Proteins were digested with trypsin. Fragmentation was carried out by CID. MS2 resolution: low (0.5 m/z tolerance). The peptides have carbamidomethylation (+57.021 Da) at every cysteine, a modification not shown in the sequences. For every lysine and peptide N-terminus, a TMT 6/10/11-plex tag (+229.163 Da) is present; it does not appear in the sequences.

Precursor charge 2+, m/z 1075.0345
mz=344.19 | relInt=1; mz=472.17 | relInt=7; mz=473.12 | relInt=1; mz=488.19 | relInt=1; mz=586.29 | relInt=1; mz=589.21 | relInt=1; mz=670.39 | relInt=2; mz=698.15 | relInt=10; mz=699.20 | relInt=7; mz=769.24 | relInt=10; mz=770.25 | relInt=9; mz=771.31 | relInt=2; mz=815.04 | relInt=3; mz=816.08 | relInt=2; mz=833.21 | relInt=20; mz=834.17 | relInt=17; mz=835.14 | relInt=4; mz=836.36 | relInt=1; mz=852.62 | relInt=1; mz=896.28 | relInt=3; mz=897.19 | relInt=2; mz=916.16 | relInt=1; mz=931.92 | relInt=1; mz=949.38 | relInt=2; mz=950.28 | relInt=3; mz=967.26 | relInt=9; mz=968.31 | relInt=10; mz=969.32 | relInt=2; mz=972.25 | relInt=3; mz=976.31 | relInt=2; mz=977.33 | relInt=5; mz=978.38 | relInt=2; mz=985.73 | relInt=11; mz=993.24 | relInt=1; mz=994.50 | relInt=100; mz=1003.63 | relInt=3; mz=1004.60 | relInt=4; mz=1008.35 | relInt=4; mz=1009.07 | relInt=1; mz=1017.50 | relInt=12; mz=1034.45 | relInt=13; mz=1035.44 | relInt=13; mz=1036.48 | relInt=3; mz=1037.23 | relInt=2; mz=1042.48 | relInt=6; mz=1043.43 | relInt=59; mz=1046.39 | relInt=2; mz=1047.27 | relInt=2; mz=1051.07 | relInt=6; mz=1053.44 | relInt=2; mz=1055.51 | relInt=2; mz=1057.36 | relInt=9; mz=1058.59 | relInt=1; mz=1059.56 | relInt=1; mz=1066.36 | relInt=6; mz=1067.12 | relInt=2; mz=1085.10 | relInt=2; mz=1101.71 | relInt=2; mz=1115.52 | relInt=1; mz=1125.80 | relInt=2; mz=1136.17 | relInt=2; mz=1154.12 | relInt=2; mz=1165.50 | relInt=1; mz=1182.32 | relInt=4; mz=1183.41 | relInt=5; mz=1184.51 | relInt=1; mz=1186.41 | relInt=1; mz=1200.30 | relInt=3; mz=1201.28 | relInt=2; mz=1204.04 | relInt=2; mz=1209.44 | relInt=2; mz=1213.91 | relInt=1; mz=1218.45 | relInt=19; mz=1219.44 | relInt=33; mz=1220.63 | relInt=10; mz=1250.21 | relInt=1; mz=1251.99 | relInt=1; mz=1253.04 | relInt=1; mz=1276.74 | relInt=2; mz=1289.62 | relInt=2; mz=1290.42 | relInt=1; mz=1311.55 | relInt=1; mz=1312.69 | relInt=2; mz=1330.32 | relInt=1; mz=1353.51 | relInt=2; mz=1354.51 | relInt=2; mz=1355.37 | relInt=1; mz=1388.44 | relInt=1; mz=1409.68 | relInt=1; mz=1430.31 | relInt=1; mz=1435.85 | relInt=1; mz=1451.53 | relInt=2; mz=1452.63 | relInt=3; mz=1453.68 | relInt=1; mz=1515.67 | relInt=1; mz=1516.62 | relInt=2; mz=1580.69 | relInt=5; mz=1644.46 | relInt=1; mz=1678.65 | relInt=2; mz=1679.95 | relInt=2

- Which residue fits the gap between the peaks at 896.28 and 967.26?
  They sit 70.98 apart, and that matches alanine (A) (residue mass 71.04).

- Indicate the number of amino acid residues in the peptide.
  Number of residues: 17.

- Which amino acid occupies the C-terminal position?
  R (arginine).

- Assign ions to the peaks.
  * 472.17 = b2
* 473.12 = b2 13C
* 698.15 = b4
* 833.21 = y7
* 896.28 = b6
* 897.19 = b6 13C
* 950.28 = b7-17
* 967.26 = b7
* 1182.32 = y10
* 1218.45 = b10-98
* 1353.51 = y13-98
* 1354.51 = y12
* 1355.37 = y12 13C
* 1580.69 = y14

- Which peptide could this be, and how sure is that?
    NQPEPTAPAT[Phospho]PM[Oxidation]TSLLR (prob. 95%)

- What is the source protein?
  Sodium- and chloride-dependent GABA transporter 2 (Slc6a13, P31649), residues 578 to 594.

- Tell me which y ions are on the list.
  y7, y10, y12 and y14.